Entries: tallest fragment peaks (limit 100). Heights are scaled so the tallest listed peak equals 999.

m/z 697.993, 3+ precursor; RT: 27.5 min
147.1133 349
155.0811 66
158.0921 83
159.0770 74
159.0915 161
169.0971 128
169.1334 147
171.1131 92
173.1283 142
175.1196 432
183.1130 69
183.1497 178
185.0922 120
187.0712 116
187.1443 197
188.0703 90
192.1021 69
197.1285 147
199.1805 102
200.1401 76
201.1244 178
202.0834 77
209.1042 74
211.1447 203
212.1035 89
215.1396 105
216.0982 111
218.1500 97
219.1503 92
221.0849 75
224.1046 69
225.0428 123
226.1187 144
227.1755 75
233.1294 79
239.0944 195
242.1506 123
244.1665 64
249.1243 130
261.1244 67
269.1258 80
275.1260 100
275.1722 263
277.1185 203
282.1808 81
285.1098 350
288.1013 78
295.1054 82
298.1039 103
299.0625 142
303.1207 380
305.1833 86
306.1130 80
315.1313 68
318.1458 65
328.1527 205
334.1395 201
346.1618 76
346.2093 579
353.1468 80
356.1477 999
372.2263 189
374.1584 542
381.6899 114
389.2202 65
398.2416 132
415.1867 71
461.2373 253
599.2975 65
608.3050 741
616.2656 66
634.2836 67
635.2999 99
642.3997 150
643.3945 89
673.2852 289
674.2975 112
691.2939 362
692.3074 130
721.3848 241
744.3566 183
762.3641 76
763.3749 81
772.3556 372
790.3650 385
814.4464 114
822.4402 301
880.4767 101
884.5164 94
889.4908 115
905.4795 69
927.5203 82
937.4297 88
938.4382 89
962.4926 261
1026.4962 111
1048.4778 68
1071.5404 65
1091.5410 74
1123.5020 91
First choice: [Formyl]-HHAPYGVFEGM[Oxidation]TIFDAGAK
Estimated probability: 0.90
PTMs: formylation on the N-terminus and oxidation on M11
Chemical formula: C95H134N24O28S
Cleavages seen: 15 of 18
Measured neutral mass: 2090.957 Da
Stretches of unproven order: H1-H2, P4-G6
Fragment ions: b3-H2O at 356.1477 | y6 at 608.3050 | y4 at 346.2093 | b3 at 374.1584 | b7 at 790.3650 | b2 at 303.1207 | b7-H2O at 772.3556 | b6 at 691.2939 | b2-H2O at 285.1098 | y1 at 147.1133 | y8 at 822.4402 | b6-H2O at 673.2852 | y3 at 275.1722 | y10-CH4SO at 962.4926 | y5 at 461.2373 | y7 at 721.3848 | FE internal at 277.1185 | FEG internal at 334.1395 | TI-CO internal at 187.1443 | y2-NH3 at 201.1244 | TI-H2O internal at 197.1285 | FE-CO internal at 249.1243 | AP internal at 169.0971 | EG internal at 187.0712 | y10 at 1026.4962 | TI internal at 215.1396 | a2 at 275.1260 | y2 at 218.1500 | b10 at 1123.5020 | b8 13C at 938.4382 | b8 at 937.4297 | GM[Oxidation]T internal at 306.1130 | PY-CO internal at 233.1294 | GM[Oxidation]T-H2O internal at 288.1013 | y2-H2O at 200.1401 | a3 at 346.1618 | y11-CH4SO at 1091.5410 | EG-CO internal at 159.0770 | HA internal at 209.1042 | y9-CH4SO at 905.4795 | DAGA internal at 315.1313 | PY internal at 261.1244 | b5-H2O at 616.2656 | PYG internal at 318.1458

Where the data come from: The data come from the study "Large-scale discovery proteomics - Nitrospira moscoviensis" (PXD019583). In terms of species, the sample is from Nitrospira moscoviensis. Experimental condition: strain: M-1; genome: NZ_CP011801.1; material: cells; medium: NOB mineral salts medium with nitrite; setting: membrane bioreactor, steady state; extract: membrane protein fraction (DDM solubilised). The digesting enzyme was trypsin. Instrument | Q Exactive.